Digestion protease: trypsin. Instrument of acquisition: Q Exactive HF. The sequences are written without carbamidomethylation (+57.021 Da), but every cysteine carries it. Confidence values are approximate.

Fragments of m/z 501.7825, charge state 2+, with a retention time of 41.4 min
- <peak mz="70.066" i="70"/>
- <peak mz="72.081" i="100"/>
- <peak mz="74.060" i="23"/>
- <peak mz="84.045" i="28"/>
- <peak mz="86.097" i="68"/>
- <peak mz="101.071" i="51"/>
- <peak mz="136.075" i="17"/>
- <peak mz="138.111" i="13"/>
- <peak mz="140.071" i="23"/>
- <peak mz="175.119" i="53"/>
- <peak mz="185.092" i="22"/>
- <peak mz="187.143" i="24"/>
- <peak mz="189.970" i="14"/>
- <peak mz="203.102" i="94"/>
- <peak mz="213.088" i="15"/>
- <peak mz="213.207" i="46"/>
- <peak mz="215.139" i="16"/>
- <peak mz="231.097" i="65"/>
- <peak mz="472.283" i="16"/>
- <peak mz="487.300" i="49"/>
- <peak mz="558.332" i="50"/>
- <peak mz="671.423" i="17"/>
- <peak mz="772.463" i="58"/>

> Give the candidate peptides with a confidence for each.
TETLAAQLR (confidence 99%)

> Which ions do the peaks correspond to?
m/z 74.060: a1
m/z 84.045: imm E-H2O
m/z 86.097: imm L/I
m/z 101.071: imm Q
m/z 175.119: y1
m/z 187.143: internal-TL-CO
m/z 203.102: a2
m/z 213.088: b2-H2O
m/z 215.139: internal-TL
m/z 231.097: b2
m/z 487.300: y4
m/z 558.332: y5
m/z 671.423: y6
m/z 772.463: y7

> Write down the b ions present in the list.
b2.

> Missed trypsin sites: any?
The peptide contains none.

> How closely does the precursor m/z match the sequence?
The deviation from the calculated m/z of 501.7826 is -0.1 ppm.